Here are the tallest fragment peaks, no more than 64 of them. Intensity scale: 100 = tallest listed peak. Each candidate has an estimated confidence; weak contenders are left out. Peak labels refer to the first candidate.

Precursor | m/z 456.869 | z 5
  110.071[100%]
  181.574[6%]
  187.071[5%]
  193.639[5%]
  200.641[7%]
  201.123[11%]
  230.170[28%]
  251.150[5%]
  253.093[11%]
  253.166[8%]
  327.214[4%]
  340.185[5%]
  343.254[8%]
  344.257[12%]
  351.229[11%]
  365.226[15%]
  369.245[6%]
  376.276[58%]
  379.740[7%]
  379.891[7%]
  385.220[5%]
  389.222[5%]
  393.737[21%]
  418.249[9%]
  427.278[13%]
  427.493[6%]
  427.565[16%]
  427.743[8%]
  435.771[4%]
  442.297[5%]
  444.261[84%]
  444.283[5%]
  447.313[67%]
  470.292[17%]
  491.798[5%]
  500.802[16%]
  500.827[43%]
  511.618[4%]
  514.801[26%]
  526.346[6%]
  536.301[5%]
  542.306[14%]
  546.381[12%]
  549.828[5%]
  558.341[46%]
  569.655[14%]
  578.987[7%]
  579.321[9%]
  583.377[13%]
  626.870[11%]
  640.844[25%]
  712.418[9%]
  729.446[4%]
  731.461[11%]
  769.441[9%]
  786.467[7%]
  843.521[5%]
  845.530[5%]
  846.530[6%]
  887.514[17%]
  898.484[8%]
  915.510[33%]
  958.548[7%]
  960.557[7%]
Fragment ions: 376.276: y1 +K[TMT6plex], 447.313: y2 +A, 546.381: y3 +V, 731.461: y5 +GQ, 444.283: y6++ +R, 500.827: y7++ +L, 558.341: y8++ +D, 626.870: y9++ +H, 418.249: y9+++, 193.639: b1++ +[TMT6plex]-R, 729.446: b4 +TLE, 365.226: b4++, 786.467: b5 +G, 393.737: b5++, 915.510: b6 +E, 514.801: b7++ +L, 389.222: b8+++ +H, 640.844: b9++ +D, 427.565: b9+++, 536.301: b12+++ +LRG, 578.987: b13+++ +Q, 435.771: y6-NH3++, 549.828: y8-NH3++, 470.292: b2-NH3, 583.377: b3-NH3, 712.418: b4-NH3, 769.441: b5-NH3, 385.220: b5-NH3++, 898.484: b6-NH3, 887.514: a6, 187.071: int EG, 251.150: int LH, 253.093: int HD, 327.214: int LRG, 110.071: imm H, 230.170: cleaved tag, 579.321: b13+++ isotope
Call: [TMT6plex]-RTLEGELHDLRGQVAK[TMT6plex]
Conf.: 99%
PTMs: a TMT 6/10/11-plex tag on the N-terminus and a TMT 6/10/11-plex tag on K16 | Chemical formula: C93[13C]8H172N28[15N]2O29 | Calculated monoisotopic mass: 2279.3116 Da | Intensity explained: 70% | Bond coverage: 13 of 15 | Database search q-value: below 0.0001 | Observed mass: 2279.309 Da

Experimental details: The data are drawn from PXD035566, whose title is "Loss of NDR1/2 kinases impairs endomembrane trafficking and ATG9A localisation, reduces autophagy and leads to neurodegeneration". The sample analysed here came from Mus musculus. Sample details: strain: C57BL/6J background; material: hippocampus; time: postnatal day 20; extract: total proteome (phospho-enrichment flow-through), high-pH reversed-phase fraction; tmt mix: 5 control and 5 Ndr1/2 double knockout hippocampi; fraction: high-pH fraction 4. Proteins were subjected to digestion with trypsin. The measurements used Orbitrap Eclipse as the mass spectrometer and HCD for fragmentation.